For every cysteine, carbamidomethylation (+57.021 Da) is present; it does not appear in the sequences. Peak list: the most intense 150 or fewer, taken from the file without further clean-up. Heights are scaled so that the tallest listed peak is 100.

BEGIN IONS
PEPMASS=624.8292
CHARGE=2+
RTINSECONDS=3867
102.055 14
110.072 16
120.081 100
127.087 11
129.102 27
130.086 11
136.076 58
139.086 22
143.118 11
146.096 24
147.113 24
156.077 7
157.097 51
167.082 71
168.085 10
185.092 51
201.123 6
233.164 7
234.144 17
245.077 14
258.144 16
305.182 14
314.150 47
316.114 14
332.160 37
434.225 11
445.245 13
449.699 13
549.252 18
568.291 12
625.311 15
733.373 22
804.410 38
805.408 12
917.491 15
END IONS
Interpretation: [Delta:H(2)C(2)]-ASFLAAIDEASK, strong, 90%
Error: +3.3 ppm | Cleavages seen: 9 of 11 | From protein: Apolipoprotein A-I (APOA1, A0A9L0RR06) | Species: Equus caballus
Fragment annotation:
  147.113 y1
  234.144 y2
  305.182 y3
  434.225 y4
  549.252 y5
  733.373 y7
  804.410 y8
  917.491 y9
  185.092 b2
  332.160 b3
  445.245 b4
  129.102 y1-H2O
  130.086 y1-NH3
  167.082 b2-H2O
  314.150 b3-H2O
  157.097 a2
  245.077 int. DE
  316.114 int. DEA
  102.055 imm(E)
  120.081 imm(F)
  168.085 b2-H2O+i
  805.408 y8+i

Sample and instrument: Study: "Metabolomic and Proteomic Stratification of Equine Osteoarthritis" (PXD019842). The sample was obtained from Equus caballus. The sample: material: synovial fluid; extract: ProteoMiner depleted. Proteolysis was carried out with trypsin. MS/MS acquired on Q Exactive.